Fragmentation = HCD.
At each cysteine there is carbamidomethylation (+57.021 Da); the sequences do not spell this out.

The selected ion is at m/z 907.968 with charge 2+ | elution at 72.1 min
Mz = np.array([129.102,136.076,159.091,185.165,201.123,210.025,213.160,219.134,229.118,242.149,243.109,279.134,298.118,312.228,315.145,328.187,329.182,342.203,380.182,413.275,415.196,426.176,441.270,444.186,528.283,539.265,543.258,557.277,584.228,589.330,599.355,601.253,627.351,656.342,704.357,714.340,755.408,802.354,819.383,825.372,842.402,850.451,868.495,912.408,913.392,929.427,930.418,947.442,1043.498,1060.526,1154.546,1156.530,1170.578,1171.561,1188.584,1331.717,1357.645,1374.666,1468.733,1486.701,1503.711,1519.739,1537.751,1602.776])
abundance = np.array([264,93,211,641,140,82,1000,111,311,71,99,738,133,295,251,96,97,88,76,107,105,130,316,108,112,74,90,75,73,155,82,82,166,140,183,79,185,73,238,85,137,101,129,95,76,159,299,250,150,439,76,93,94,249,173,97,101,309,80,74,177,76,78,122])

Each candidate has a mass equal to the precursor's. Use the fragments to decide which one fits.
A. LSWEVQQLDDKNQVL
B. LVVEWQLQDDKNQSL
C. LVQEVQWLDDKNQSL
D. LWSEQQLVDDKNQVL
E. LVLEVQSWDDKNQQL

Selected: B, LVVEWQLQDDKNQSL. Matched b and y ions by option: 1 for A, 17 for B, 7 for C, 0 for D and 2 for E.

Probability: 99%
Identified fragments:
mz,ion
219.134,y2
589.330,y5
704.357,y6
819.383,y7
947.442,y8
1060.526,y9
1188.584,y10
1374.666,y11
1503.711,y12
1602.776,y13
213.160,b2
312.228,b3
441.270,b4
627.351,b5
755.408,b6
868.495,b7
1468.733,b12
201.123,y2-H2O
329.182,y3-H2O
802.354,y7-NH3
929.427,y8-H2O
930.418,y8-NH3
1043.498,y9-NH3
1170.578,y10-H2O
1171.561,y10-NH3
1357.645,y11-NH3
185.165,a2
413.275,a4
599.355,a5
229.118,int. VE
242.149,int. QL
243.109,int. NQ
315.145,int. WQ
328.187,int. VVE
415.196,int. VEW
426.176,int. EWQ-H2O
444.186,int. EWQ
543.258,int. VEWQ
159.091,Imm-W